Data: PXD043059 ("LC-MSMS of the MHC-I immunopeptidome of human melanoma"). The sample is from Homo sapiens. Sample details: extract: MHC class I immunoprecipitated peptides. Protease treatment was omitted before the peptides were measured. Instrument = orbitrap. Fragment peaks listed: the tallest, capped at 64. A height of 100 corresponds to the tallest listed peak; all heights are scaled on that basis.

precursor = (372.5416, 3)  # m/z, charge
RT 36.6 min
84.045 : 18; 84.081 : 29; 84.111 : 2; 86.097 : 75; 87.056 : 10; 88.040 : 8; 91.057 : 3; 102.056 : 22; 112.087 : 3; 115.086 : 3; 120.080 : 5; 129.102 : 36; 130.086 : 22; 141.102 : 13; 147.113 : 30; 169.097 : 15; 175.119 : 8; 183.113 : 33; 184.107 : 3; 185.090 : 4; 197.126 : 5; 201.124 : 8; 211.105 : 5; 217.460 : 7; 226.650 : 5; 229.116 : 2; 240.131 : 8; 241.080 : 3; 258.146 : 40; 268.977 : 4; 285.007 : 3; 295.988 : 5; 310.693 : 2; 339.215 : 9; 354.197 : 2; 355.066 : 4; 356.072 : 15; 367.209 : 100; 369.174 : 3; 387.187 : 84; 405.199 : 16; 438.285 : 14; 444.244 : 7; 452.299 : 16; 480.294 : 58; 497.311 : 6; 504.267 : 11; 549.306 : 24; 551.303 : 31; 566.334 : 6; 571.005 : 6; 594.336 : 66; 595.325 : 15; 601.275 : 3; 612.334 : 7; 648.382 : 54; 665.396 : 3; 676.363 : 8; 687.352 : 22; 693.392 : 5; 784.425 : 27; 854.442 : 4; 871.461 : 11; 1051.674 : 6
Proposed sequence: EVRLNVEEK - 95%
Mods: none
Precursor error: +4.2 ppm
Share of listed intensity explained: 63%
Backbone bonds with an ion: 4 of 8
Peaks accounted for: 147.113 [y1] | 405.199 [y3] | 504.267 [y4] | 444.244 [y7(2+)] | 229.116 [b2] | 612.334 [b5] | 129.102 [y1-H2O] | 130.086 [y1-NH3] | 258.146 [y2-H2O] | 387.187 [y3-H2O] | 601.275 [y5-NH3] | 211.105 [b2-H2O] | 367.209 [b3-H2O] | 184.107 [b3-H2O(2+)] | 480.294 [b4-H2O] | 594.336 [b5-H2O] | 595.325 [b5-NH3] | 693.392 [b6-H2O] | 102.056 [a1] | 201.124 [a2] | 84.045 [imm. E-H2O] | 84.081 [imm. K-NH3] | 86.097 [imm. L/I] | 87.056 [imm. N] | 112.087 [imm. R-NH3]